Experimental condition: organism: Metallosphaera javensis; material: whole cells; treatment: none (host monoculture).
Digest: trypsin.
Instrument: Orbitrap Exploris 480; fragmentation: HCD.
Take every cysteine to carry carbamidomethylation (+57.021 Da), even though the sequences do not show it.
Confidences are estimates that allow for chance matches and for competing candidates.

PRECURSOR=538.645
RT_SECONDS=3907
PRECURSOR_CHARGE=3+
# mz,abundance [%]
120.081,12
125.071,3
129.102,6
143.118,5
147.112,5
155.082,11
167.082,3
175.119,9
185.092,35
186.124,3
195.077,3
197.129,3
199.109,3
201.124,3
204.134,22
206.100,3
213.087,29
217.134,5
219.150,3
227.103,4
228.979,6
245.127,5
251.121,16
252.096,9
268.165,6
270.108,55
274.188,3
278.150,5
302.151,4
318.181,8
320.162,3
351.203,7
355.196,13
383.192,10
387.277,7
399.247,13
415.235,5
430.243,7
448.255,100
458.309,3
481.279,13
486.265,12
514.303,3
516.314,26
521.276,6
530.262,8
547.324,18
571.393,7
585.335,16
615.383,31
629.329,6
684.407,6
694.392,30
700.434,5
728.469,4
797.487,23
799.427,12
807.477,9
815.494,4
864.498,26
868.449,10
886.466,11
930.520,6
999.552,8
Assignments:
mz,ion
175.119,y1
274.188,y2
387.277,y3
399.247,y7-18^2
486.265,b4
516.314,y4
585.335,b5
615.383,y5
684.407,b6
728.469,y6
797.487,y7-18
799.427,b7
815.494,y7
868.449,b8-18
886.466,b8
930.520,y8
999.552,b9
Potential peptides:
1. SRLEVVDSLVELVR 99%
Modified residues: none
Molecular formula: C70H124N20O23
Monoisotopic mass: 1612.9148 Da
Bonds covered: 10 of 13
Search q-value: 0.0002